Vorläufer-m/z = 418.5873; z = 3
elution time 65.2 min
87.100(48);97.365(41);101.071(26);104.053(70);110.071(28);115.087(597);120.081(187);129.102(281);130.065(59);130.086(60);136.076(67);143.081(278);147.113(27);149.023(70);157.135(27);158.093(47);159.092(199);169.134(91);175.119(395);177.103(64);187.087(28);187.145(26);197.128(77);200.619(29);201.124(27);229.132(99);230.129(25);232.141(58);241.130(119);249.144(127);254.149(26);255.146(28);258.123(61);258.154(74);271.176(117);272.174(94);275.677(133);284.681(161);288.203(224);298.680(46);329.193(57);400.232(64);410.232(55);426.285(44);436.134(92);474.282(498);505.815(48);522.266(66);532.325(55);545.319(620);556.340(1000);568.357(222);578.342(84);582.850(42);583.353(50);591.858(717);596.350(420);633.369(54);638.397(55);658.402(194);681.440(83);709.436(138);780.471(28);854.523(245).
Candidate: AATRPVLAWLR 0.99
PTMs: none
Molecular formula: C58H96N18O13
Calculated monoisotopic mass: 1252.7404 Da
Precursor mass error: -0.3 ppm
Intensity explained: 76%
Cleavages seen: 10 of 10
Protein: Transcriptional regulator, AraC family with amidase-like domain (Pden_3933, A1B905)
Species: Paracoccus denitrificans
Assigned peaks:
mz,ion
115.09,a2
143.08,b2
158.09,y1-NH3
159.09,imm. W
169.13,internal PV-CO
175.12,y1
197.13,internal PV
200.62,b4²⁺
229.13,y3-NH3²⁺
230.13,internal AW-CO
249.14,b5²⁺
258.12,internal AW
258.15,internal TR
271.18,y2-NH3
288.20,y2
298.68,b6²⁺
329.19,internal ATR
400.23,b4
474.28,y3
505.82,y8²⁺
545.32,y4
556.34,y9²⁺
568.36,a6
578.34,b6-H2O
582.85,y10-H2O²⁺
583.35,y10-H2O²⁺ iso1
591.86,y10²⁺
596.35,b6
658.40,y5
681.44,a7
709.44,b7
780.47,b8
854.52,y7

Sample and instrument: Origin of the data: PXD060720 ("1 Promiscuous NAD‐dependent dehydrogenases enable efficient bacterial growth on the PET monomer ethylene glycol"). Species: Paracoccus denitrificans SD1. Digestion enzyme: trypsin. Instrument and fragmentation method: Orbitrap Exploris 480, HCD.